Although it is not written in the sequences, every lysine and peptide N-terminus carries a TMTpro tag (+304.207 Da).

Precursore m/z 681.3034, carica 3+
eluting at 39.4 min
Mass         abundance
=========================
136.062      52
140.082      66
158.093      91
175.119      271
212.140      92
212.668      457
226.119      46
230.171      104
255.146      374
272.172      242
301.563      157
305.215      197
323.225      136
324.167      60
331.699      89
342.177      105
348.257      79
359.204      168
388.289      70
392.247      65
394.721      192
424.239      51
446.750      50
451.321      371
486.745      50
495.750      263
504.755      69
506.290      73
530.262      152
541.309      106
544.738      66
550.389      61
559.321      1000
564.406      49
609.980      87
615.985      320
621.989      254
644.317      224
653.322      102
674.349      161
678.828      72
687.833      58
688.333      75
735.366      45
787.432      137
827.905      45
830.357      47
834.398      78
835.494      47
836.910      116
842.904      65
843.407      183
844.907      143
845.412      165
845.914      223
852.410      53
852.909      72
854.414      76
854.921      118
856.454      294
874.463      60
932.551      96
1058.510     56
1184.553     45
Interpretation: SNRGS[+79.9663]SDS[+79.9663]LDSLSPR
Assignment confidence: secure, 98%
Other contenders: none
Precursor error: +2.2 ppm; Backbone bonds with an ion: 10 of 14; Precursor neutral mass: 2040.888 Da
Interpreted peaks: 158.093 y1-NH3 | 175.119 y1 | 255.146 y2-NH3 | 272.172 y2 | 305.215 cleaved tag | 331.699 b3^2 | 342.177 y3-NH3 | 359.204 y3 | 392.247 b1 | 394.721 b5-H3PO4^2 | 495.750 b7-H3PO4^2 | 506.290 b2 | 541.309 y5-H2O | 544.738 b7^2 | 559.321 y5 | 674.349 y6 | 787.432 y7 | 856.454 y8-H3PO4 | 1058.510 y10-H3PO4

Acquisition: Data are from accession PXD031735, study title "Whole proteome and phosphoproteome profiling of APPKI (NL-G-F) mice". Species: Mus musculus. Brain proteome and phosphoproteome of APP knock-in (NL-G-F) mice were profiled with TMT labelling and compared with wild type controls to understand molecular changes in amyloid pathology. Cleaved with trypsin. Fragmentation was carried out by HCD, with Q Exactive HF as the instrument.